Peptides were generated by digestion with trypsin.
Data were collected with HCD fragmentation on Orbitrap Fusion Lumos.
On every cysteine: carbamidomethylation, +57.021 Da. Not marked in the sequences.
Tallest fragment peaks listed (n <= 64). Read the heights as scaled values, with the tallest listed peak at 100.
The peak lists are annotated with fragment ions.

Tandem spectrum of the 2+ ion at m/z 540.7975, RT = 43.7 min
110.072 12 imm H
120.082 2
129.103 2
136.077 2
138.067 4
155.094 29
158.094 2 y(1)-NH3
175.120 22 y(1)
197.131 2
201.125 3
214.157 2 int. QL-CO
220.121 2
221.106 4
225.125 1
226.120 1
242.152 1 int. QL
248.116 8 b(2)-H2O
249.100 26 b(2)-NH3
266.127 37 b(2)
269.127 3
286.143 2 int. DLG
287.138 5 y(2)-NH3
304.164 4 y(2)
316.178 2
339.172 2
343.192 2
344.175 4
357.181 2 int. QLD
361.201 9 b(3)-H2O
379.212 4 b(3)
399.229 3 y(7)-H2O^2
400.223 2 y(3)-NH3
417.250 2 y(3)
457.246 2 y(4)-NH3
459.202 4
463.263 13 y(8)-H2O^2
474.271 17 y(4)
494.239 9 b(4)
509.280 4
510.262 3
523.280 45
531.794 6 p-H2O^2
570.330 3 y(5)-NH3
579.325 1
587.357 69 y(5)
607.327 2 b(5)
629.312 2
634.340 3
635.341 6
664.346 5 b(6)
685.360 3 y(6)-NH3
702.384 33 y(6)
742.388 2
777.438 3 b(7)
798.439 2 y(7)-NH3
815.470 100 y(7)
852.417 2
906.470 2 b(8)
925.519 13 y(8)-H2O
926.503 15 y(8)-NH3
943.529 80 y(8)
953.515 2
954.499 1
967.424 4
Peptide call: HQLDLGIER (firm)
Precursor error: +7.5 ppm
Matched intensity: 78%
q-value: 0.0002
Precursor neutral mass: 1079.580 Da